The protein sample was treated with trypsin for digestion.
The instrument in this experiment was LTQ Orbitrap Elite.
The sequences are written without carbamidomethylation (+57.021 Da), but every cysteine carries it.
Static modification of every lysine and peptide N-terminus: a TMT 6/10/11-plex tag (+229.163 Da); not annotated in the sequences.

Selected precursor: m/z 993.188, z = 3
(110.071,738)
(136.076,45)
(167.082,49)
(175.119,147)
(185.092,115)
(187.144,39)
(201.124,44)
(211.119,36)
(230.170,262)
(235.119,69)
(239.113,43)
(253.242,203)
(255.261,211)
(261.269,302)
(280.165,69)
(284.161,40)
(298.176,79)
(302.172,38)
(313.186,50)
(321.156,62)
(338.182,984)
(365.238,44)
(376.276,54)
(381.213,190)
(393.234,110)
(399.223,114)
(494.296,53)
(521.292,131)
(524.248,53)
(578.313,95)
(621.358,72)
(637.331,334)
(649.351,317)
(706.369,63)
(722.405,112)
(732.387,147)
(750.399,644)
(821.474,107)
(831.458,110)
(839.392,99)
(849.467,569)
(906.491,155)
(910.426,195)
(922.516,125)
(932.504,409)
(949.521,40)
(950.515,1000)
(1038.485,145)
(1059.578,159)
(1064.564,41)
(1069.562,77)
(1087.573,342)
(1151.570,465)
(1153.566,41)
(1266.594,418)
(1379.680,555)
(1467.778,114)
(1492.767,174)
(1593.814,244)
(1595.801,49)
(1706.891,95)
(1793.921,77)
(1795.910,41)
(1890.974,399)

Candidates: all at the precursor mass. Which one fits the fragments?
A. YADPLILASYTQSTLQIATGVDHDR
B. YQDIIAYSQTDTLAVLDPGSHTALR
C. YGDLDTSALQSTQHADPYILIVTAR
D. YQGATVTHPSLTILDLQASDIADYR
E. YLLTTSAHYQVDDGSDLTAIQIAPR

Chosen: D (YQGATVTHPSLTILDLQASDIADYR). Tally of matched b and y ions: 3 for A, 3 for B, 3 for C, 23 for D and 4 for E.

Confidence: 99%
What each peak is:
175.119 → y1 +R
338.182 → y2 +Y
524.248 → y4 +AD
637.331 → y5 +I
839.392 → y7 +SD
910.426 → y8 +A
1038.485 → y9 +Q
1151.570 → y10 +L
1266.594 → y11 +D
1379.680 → y12 +L
1492.767 → y13 +I
1593.814 → y14 +T
1706.891 → y15 +L
1793.921 → y16 +S
1890.974 → y17 +P
393.234 → b1 +Y
521.292 → b2 +Q
578.313 → b3 +G
649.351 → b4 +A
750.399 → b5 +T
849.467 → b6 +V
950.515 → b7 +T
1087.573 → b8 +H
321.156 → y2-NH3
732.387 → b5-H2O
831.458 → b6-H2O
932.504 → b7-H2O
1069.562 → b8-H2O
1467.778 → b12-H2O
365.238 → a1
621.358 → a4
722.405 → a5
821.474 → a6
922.516 → a7
1059.578 → a8
167.082 → internal PS-H2O
185.092 → internal PS
201.124 → internal TV
211.119 → internal TH-CO
235.119 → internal HP
239.113 → internal TH
280.165 → internal PSL-H2O
284.161 → internal TVT-H2O
298.176 → internal PSL
302.172 → internal TVT
313.186 → internal LQA
399.223 → internal PSLT
110.071 → immonium H
136.076 → immonium Y
230.170 → intact tag